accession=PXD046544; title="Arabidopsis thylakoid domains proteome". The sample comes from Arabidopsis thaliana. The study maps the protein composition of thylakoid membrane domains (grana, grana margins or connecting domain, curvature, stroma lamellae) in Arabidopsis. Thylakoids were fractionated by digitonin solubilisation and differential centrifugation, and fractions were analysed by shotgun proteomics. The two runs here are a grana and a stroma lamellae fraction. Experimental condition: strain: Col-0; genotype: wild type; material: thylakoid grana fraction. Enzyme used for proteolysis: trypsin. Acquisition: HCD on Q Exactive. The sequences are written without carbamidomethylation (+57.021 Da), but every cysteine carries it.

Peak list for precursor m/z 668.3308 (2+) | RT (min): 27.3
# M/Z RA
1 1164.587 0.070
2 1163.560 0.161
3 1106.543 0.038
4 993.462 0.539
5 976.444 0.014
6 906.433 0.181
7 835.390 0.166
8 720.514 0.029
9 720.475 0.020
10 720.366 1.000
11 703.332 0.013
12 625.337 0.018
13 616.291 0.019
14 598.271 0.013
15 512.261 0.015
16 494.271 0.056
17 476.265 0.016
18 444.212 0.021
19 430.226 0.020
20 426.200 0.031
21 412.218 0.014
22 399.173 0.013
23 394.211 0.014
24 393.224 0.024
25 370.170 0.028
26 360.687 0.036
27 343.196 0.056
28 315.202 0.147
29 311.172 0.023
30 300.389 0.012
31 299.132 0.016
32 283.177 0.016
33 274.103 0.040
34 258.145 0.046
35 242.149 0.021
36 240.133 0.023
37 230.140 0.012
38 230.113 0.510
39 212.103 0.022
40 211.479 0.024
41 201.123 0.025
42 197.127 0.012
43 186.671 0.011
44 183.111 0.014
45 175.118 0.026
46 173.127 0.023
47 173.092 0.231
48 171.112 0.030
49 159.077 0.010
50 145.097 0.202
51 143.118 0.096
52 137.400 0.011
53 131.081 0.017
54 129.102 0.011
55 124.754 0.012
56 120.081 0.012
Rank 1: TAGLSADPETFAR - high
Molecular formula: C57H90N16O21
Calculated mass: 1334.6466 Da
Share of listed intensity explained: 89%
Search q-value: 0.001
Termini: one end was not made by the enzyme
Peak identities: 720.37 is y6+; 993.46 is y9+; 230.11 is b3+; 173.09 is b2+; 145.10 is a2+; 906.43 is y8+; 835.39 is y7+; 1163.56 is y11+; 315.20 is a4+; 143.12 is int GL-CO; 343.20 is b4+; 494.27 is y4+; 258.15 is int GLS; 274.10 is int SAD; 1106.54 is y10+; 360.69 is y6++; 171.11 is int GL; 175.12 is y1+; 201.12 is int LS; 393.22 is y3+; 173.13 is int LS-CO; 240.13 is int GLS-H2O; 212.10 is b3-H2O+; 242.15 is int AGL; 430.23 is b5+; 616.29 is b7+; 131.08 is int SA-CO; 476.27 is y4-H2O+; 183.11 is int LS-H2O; 412.22 is b5-H2O+; 120.08 is imm(F); 159.08 is int SA